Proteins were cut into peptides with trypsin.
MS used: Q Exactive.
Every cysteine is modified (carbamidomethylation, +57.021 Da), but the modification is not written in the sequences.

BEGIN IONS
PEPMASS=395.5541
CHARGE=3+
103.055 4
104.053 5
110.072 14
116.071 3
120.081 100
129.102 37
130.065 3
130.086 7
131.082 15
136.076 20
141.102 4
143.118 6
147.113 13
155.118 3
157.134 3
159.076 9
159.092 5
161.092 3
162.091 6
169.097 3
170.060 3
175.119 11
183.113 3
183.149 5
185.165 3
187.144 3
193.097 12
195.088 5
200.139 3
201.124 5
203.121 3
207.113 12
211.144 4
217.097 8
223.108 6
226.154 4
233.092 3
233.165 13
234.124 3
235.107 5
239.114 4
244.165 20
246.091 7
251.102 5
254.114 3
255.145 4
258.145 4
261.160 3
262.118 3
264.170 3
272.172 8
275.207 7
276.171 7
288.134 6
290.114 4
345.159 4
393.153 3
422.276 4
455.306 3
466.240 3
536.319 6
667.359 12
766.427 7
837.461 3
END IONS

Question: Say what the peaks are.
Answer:
y1 +K	147.113
y2 +K	275.207
y3 +F	422.276
y4 +N	536.319
y5 +M	667.359
y6 +V	766.427
y7 +A	837.461
b2 +IF	261.160
y1-H2O	129.102
y1-NH3	130.086
a2	233.165
int. SAV	258.145
int. VMN	345.159
imm(M)	104.053
imm(F)	120.081

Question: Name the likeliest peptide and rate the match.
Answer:
1. IFSAVMNFKK (confident)

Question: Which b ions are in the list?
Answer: b2.

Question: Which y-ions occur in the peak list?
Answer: y1, y2, y3, y4, y5, y6 and y7.

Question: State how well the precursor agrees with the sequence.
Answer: theoretical_mz=395.5547; error=-1.6 ppm.